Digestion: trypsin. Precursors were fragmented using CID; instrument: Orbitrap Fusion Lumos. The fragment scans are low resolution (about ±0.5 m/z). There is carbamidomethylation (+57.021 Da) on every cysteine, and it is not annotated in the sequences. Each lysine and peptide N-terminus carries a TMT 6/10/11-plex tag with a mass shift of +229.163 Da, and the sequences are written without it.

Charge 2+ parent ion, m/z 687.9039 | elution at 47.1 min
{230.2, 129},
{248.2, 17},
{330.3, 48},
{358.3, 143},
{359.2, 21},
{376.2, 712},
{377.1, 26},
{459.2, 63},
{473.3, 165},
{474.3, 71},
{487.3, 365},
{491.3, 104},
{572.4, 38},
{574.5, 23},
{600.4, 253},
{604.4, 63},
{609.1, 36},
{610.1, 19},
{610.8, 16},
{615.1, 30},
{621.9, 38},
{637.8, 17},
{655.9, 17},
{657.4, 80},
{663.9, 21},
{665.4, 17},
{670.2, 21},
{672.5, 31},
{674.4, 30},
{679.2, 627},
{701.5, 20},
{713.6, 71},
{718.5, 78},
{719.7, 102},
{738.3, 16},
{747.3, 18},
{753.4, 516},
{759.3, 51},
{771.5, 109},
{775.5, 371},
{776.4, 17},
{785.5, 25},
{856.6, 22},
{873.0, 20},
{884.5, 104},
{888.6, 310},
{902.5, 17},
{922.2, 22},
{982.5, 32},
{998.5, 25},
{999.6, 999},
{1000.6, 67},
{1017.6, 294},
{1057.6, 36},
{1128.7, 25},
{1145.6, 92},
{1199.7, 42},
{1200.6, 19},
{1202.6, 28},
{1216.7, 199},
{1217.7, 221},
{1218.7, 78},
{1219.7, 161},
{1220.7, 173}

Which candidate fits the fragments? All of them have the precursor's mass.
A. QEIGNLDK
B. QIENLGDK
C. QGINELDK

A (QEIGNLDK).

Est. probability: 99%
Peak labels: y1+ (376.2), y2+ (491.3), y3+ (604.4), y4+ (718.5), y5+ (775.5), y6+ (888.6), y7+ (1017.6), b1+ (358.3), b2+ (487.3), b3+ (600.4), b4+ (657.4), b5+ (771.5), b6+ (884.5), b7+ (999.6), y2-H2O+ (473.3), y4-NH3+ (701.5), b5-H2O+ (753.4), b7-NH3+ (982.5), a1+ (330.3), a2+ (459.2), a3+ (572.4), a6+ (856.6), prec-H2O++ (679.2), y1+ iso1 (377.1), y5+ iso1 (776.4)